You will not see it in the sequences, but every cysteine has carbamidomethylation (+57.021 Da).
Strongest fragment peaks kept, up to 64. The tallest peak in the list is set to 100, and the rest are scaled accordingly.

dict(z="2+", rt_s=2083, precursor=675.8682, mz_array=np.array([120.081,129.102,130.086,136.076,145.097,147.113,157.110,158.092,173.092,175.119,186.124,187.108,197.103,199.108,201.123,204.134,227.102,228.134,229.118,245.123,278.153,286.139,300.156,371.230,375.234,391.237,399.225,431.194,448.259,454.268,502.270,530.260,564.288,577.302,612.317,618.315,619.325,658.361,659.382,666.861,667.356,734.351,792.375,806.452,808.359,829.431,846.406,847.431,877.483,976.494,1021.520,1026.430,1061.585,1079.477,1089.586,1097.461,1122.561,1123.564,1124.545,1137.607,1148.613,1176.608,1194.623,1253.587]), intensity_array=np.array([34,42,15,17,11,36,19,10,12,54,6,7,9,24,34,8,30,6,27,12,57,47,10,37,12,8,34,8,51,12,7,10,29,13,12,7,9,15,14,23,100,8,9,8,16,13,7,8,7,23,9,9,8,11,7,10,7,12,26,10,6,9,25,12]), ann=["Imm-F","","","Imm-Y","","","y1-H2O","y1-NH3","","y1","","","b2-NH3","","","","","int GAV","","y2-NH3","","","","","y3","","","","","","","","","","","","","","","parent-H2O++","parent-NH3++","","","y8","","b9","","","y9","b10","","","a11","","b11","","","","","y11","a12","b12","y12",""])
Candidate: RGPYAGAVGFISR (0.99)
Modifications: none
Calculated monoisotopic mass: 1349.7204 Da
Explained intensity: 35%
Bond coverage: 8 of 12
Precursor neutral mass: 1349.722 Da
Residues whose order the peaks leave open: P3-Y4, G6-G9

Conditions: Sample conditions: organism: Metallosphaera javensis and Candidatus Micrarchaeota ARM-1; material: whole cells; treatment: co-culture with symbiont ARM-1. The digestion used trypsin. Fragmentation: HCD; instrument: Orbitrap Exploris 480.